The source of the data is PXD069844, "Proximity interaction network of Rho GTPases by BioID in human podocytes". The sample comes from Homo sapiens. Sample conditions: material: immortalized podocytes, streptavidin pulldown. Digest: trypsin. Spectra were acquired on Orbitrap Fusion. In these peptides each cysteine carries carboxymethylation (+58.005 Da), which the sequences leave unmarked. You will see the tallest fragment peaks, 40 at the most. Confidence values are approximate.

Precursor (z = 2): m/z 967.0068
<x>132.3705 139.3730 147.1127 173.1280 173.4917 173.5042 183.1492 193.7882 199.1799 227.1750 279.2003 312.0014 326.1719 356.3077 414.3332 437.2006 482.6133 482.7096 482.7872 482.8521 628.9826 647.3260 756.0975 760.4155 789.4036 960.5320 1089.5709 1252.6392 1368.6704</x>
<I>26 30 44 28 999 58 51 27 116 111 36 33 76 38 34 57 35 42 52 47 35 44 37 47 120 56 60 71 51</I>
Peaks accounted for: 147.1127 y1 +K, 647.3260 y5, 760.4155 y6 +I, 960.5320 y8 +TV, 1089.5709 y9 +E, 1252.6392 y10 +Y, 789.4036 y13 2+ +PLD, 227.1750 b2 +LL, 199.1799 a2, 326.1719 internal PLD
Best hit: LLEPLDYETVIEELEK, 0.99
Molecular formula: C88H141N17O31; Explained intensity: 30%; Bond coverage: 8 of 15; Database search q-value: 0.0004; Protein match: Dedicator of cytokinesis protein 10 (DOCK10, Q96BY6); Protein positions: 47-62; Protein's organism: Homo sapiens; Residues whose order the peaks leave open: P4-D6, T9-V10, E12-E15